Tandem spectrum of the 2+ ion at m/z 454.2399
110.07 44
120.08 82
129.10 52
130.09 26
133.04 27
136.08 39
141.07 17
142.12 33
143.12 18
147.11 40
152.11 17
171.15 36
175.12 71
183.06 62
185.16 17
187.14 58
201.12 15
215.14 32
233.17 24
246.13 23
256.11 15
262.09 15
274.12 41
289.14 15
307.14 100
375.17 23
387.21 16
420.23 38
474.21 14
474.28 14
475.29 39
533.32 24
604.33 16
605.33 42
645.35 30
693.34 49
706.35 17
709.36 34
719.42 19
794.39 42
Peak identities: 129.10: y_1-H2O, 130.09: y_1-NH3, 133.04: immonium C(cam), 147.11: y_1, 187.14: a_2, 215.14: b_2, 289.14: y_2-H2O, 307.14: y_2, 375.17: b_3, 387.21: internal C[+57.0215]LI, 420.23: y_3, 533.32: y_4, 693.34: y_5, 794.39: y_6
Putative peptide: LTC[+57.0215]LIC[+57.0215]K (highly likely); or LTC[+57.0215]LLC[+57.0215]K (less likely)
The sequence fits with Ile and with Leu.
Intensity explained: 41%
Cleavages seen: 6 of 6
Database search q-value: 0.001
Neutral mass: 906.465 Da

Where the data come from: Species in the dataset: Spodoptera frugiperda and Trichoplusia ni. Proteolysis was carried out with trypsin. The software merged each recognised isotope cluster into one peak at charge 1.